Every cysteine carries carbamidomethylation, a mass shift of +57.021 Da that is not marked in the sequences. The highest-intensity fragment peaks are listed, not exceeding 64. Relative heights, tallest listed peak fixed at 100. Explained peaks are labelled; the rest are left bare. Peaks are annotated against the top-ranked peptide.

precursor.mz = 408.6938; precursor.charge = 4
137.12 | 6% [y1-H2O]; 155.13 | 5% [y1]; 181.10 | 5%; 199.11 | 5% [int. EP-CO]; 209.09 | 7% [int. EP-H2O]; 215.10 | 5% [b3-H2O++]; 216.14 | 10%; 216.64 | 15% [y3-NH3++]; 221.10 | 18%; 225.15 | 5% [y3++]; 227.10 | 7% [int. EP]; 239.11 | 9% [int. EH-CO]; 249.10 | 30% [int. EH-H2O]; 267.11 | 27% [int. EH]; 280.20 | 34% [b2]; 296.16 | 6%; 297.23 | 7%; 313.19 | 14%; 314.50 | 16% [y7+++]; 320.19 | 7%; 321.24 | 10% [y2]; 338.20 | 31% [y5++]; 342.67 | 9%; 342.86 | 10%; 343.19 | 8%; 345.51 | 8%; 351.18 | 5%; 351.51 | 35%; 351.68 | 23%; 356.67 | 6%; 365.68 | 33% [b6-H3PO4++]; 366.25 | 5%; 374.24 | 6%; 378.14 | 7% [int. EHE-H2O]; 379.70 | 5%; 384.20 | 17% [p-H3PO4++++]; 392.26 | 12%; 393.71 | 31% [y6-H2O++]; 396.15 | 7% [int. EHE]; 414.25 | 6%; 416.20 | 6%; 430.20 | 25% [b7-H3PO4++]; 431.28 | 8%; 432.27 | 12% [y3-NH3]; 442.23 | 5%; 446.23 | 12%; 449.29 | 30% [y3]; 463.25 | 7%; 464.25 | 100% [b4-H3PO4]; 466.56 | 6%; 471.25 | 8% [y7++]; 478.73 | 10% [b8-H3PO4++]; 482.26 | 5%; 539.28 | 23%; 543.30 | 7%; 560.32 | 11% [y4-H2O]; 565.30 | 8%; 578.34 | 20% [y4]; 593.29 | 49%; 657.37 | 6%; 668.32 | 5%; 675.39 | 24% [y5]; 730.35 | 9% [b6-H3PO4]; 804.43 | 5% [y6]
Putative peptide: R[Label:13C(6)15N(4)]LS[Phospho]DEHEPEQR[Label:13C(6)15N(4)]K[Label:13C(6)15N(2)]
Certainty: secure, 99%
Modifications: a heavy SILAC label on R1, phosphorylation on S3, a heavy SILAC label on R11 and a heavy SILAC label on K12 | Calculated monoisotopic mass: 1630.7459 Da | Share of listed intensity explained: 62% | Bond coverage: 8 of 11 | From protein: Lariat debranching enzyme (DBR1, Q9UK59) | Location: 512-523 | Organism: Homo sapiens | Observed mass: 1630.746 Da

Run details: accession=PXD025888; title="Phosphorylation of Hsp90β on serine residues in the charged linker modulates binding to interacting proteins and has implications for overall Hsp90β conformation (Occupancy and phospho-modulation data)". The sample was sourced from Homo sapiens. MS/MS acquired on Orbitrap Fusion.